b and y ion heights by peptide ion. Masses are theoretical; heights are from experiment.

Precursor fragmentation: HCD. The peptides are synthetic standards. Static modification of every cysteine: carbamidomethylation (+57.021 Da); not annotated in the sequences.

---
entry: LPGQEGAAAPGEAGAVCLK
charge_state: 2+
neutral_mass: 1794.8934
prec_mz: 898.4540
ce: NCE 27
ions:
- [147.113, 3, "y1"]
- [211.144, 6, "b2"]
- [260.197, 6, "y2"]
- [396.224, 12, "b4"]
- [420.228, 21, "y3"]
- [519.296, 6, "y4"]
- [525.267, 15, "b5"]
- [582.288, 6, "b6"]
- [647.354, 9, "y6"]
- [653.325, 12, "b7"]
- [718.392, 12, "y7"]
- [724.362, 18, "b8"]
- [795.400, 38, "b9"]
- [841.912, 47, "y18++"]
- [904.456, 3, "y9"]
- [1001.508, 100, "y10"]
- [1072.546, 35, "y11"]
- [1078.516, 3, "b12"]
- [1143.583, 26, "y12"]
- [1214.620, 6, "y13"]
- [1271.641, 26, "y14"]
- [1277.612, 6, "b15"]
- [1376.680, 6, "b16"]
- [1400.684, 12, "y15"]
- [1585.764, 9, "y17"]

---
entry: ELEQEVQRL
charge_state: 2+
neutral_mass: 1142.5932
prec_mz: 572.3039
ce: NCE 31
ions:
- [243.134, 25, "b2"]
- [288.203, 30, "y2"]
- [416.262, 68, "y3"]
- [515.330, 63, "y4"]
- [644.373, 86, "y5"]
- [772.431, 93, "y6"]
- [901.474, 100, "y7"]

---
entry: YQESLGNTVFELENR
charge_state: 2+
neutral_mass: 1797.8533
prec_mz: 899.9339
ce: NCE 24
ions:
- [175.119, 5, "y1"]
- [289.162, 20, "y2"]
- [292.129, 77, "b2"]
- [418.204, 28, "y3"]
- [421.172, 37, "b3"]
- [508.204, 18, "b4"]
- [531.289, 28, "y4"]
- [621.288, 17, "b5"]
- [646.336, 2, "y11++"]
- [660.331, 26, "y5"]
- [678.309, 6, "b6"]
- [754.373, 11, "y13++"]
- [792.352, 6, "b7"]
- [807.400, 63, "y6"]
- [818.402, 8, "y14++"]
- [893.400, 6, "b8"]
- [906.468, 28, "y7"]
- [992.468, 9, "b9"]
- [1007.516, 24, "y8"]
- [1121.559, 23, "y9"]
- [1139.537, 3, "b10"]
- [1178.580, 100, "y10"]
- [1268.579, 4, "b11"]
- [1291.664, 25, "y11"]
- [1378.696, 35, "y12"]
- [1381.663, 3, "b12"]
- [1507.739, 45, "y13"]
- [1510.706, 2, "b13"]

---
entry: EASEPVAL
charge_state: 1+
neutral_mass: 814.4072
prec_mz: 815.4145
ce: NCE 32
ions:
- [201.087, 10, "b2"]
- [203.139, 11, "y2"]
- [288.119, 8, "b3"]
- [302.207, 8, "y3"]
- [399.260, 100, "y4"]
- [417.162, 11, "b4"]
- [514.214, 4, "b5"]
- [613.283, 7, "b6"]

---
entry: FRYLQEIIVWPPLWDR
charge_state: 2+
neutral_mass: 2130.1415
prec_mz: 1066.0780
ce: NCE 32
ions:
- [175.119, 100, "y1"]
- [290.146, 6, "y2"]
- [304.177, 23, "b2"]
- [476.225, 8, "y3"]
- [686.362, 10, "y5"]
- [708.383, 8, "b5"]
- [783.415, 82, "y6"]
- [837.425, 28, "b6"]
- [950.509, 10, "b7"]
- [969.494, 39, "y7"]
- [992.544, 6, "y15++"]
- [1063.594, 18, "b8"]
- [1068.562, 35, "y8"]
- [1162.662, 37, "b9"]
- [1181.647, 33, "y9"]
- [1294.731, 30, "y10"]
- [1348.741, 61, "b10"]
- [1423.773, 15, "y11"]
- [1551.832, 16, "y12"]
- [1827.979, 17, "y14"]
- [1957.037, 43, "b15"]

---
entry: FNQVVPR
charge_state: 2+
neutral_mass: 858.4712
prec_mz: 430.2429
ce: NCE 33
ions:
- [175.119, 100, "y1"]
- [262.119, 28, "b2"]
- [272.172, 92, "y2"]
- [371.240, 98, "y3"]
- [390.177, 11, "b3"]
- [470.309, 93, "y4"]
- [598.367, 83, "y5"]
- [712.410, 37, "y6"]

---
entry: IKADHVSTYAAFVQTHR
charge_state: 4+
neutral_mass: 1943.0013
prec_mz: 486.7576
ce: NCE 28
ions:
- [156.593, 2, "y2++"]
- [175.119, 21, "y1"]
- [207.116, 6, "y3++"]
- [242.186, 7, "b2"]
- [271.146, 11, "y4++"]
- [283.158, 16, "b5++"]
- [312.178, 20, "y2"]
- [320.680, 26, "y5++"]
- [332.692, 12, "b6++"]
- [364.858, 1, "y9+++"]
- [376.208, 7, "b7++"]
- [394.214, 21, "y6++"]
- [413.226, 60, "y3"]
- [426.732, 5, "b8++"]
- [428.250, 1, "b4"]
- [429.733, 14, "y7++"]
- [465.251, 16, "y8++"]
- [506.260, 10, "y13+++"]
- [508.264, 12, "b9++"]
- [541.284, 100, "y4"]
- [543.783, 46, "b10++"]
- [544.602, 4, "y14+++"]
- [546.783, 12, "y9++"]
- [565.309, 35, "b5"]
- [568.281, 46, "y15+++"]
- [579.301, 77, "b11++"]
- [597.307, 10, "y10++"]
- [610.980, 30, "y16+++"]
- [640.353, 39, "y5"]
- [640.823, 26, "y11++"]
- [652.835, 22, "b12++"]
- [664.378, 2, "b6"]
- [690.357, 4, "y12++"]
- [702.370, 2, "b13++"]
- [758.886, 1, "y13++"]
- [787.421, 18, "y6"]
- [852.457, 2, "b8"]
- [858.458, 11, "y7"]
- [929.495, 6, "y8"]
- [1086.558, 2, "b10"]
- [1092.558, 1, "y9"]
- [1157.595, 9, "b11"]
- [1304.663, 1, "b12"]

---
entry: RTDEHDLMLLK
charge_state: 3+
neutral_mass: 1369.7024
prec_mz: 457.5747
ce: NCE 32
ions:
- [147.113, 23, "y1"]
- [260.197, 9, "y2"]
- [320.146, 9, "b5++"]
- [373.183, 26, "b3"]
- [373.281, 4, "y3"]
- [377.659, 90, "b6++"]
- [434.201, 100, "b7++"]
- [435.249, 2, "y7++"]
- [499.722, 24, "b8++"]
- [502.226, 21, "b4"]
- [504.321, 3, "y4"]
- [556.264, 3, "b9++"]
- [617.405, 4, "y5"]
- [639.284, 2, "b5"]
- [732.432, 6, "y6"]
- [754.311, 6, "b6"]
- [867.396, 4, "b7"]
- [998.436, 6, "b8"]
- [1111.520, 1, "b9"]